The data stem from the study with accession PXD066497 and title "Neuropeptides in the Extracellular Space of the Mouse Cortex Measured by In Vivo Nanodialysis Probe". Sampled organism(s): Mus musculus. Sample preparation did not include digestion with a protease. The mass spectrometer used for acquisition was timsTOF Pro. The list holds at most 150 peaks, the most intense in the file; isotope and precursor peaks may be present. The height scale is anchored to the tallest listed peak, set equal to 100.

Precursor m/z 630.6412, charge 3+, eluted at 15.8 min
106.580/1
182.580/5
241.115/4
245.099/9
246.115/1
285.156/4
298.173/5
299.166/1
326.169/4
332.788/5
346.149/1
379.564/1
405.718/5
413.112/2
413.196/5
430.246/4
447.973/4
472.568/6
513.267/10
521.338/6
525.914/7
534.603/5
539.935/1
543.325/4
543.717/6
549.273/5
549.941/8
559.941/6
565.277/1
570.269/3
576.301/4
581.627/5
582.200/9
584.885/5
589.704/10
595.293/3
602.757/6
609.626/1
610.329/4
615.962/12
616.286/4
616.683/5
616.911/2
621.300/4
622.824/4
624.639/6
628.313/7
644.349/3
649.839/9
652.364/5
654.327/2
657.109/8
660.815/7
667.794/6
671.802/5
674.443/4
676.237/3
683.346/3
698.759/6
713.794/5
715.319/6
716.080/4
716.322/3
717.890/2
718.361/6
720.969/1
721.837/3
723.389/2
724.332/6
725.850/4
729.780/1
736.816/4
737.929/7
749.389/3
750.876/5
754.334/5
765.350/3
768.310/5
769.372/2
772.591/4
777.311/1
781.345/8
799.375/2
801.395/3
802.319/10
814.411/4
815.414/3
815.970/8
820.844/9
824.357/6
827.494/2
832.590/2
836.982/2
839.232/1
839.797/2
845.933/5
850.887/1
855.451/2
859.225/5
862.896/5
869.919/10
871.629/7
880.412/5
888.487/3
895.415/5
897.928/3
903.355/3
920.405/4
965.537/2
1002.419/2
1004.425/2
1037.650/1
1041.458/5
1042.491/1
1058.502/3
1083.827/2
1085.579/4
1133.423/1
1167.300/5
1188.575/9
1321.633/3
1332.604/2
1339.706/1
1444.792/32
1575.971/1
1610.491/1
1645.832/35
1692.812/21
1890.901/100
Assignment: PDLSSHNNHMAKVLTPE
Confidence: 90%
Competing matches: none in contention
Modified residues: none; Share of listed intensity explained: 11%; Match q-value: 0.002; Protein's organism: Mus musculus; Stretches of unproven order: P1-L3, S5-N8, M10-A11, V13-T15, P16-E17
Ions assigned:
1645.832,b15
513.267,y9(2+)
624.639,parent-18(3+)
602.757,b11(2+)
298.173,a3
413.196,b4
814.411,b15-18(2+)
326.169,b3
888.487,y8
1002.419,b9
1332.604,b12